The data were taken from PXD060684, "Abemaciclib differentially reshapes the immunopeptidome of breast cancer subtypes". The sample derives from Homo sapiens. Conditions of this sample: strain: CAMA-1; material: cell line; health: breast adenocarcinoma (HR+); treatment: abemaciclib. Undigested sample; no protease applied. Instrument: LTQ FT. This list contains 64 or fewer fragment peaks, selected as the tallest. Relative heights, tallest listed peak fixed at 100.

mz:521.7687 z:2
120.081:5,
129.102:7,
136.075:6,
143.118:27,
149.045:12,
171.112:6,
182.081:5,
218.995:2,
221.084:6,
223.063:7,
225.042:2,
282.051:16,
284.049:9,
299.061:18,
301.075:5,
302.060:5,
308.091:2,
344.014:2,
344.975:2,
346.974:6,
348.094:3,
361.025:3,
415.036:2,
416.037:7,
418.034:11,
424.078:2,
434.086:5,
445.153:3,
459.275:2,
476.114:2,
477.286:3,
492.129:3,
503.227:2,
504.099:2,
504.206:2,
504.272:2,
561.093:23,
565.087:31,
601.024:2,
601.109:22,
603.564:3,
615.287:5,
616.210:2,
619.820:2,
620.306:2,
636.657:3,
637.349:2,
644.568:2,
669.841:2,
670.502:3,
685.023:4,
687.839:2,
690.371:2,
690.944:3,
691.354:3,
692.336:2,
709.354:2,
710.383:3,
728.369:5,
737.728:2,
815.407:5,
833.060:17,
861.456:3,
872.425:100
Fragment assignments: 136.075 [imm(Y)], 143.118 [a2], 171.112 [b2], 182.081 [y1], 615.287 [y4], 728.369 [y5], 815.407 [y6], 861.456 [b8], 872.425 [y7]
Leading candidate: AVGSIRYNY (prob. 99%)
Elemental formula: C47H71N13O14
Monoisotopic mass: 1041.5243 Da
Mass error: -1.4 ppm
From protein: Fibroblast growth factor receptor 4 (FGFR4, P22455)
Order not shown by the fragments: A1-V2, R6-N8